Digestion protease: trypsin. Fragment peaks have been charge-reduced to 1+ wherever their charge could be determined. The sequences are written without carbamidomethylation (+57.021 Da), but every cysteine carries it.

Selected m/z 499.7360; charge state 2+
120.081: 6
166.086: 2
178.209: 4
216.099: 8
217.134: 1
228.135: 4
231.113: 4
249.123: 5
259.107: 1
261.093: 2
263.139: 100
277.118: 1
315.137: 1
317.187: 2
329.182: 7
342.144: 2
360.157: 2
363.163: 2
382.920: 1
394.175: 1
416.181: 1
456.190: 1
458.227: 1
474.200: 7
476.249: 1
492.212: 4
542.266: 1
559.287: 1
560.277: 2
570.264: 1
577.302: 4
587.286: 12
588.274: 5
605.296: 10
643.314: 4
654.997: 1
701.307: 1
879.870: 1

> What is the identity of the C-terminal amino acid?
Phenylalanine [F].

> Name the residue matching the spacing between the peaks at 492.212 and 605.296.
Between the peaks lies a gap of 113.084, matching leucine or isoleucine (L/I), for which the residue mass is 113.084.

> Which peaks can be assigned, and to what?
{"y1 +F": 166.086, "y2 +P": 263.139, "y3 +M": 394.175, "b2 +EF": 277.118, "b4 +TN": 492.212, "b5 +L": 605.296, "b2-H2O": 259.107, "b3-H2O": 360.157, "b4-H2O": 474.200, "b5-H2O": 587.286, "b5-NH3": 588.274, "a2": 249.123, "a5": 577.302, "int. TN": 216.099, "int. NL": 228.135, "int. TNL": 329.182, "int. FTNL": 476.249, "imm F": 120.081}

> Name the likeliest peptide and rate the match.
EFTNLMPF 99%

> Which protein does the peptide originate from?
UDP-glucose 4-epimerase (LOC118266424, A0A9R0D045, Spodoptera frugiperda), residues 205 to 212; it is shared, with other genes numbering 2.

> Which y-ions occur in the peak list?
y1, y2 and y3.

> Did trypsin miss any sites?
No, none.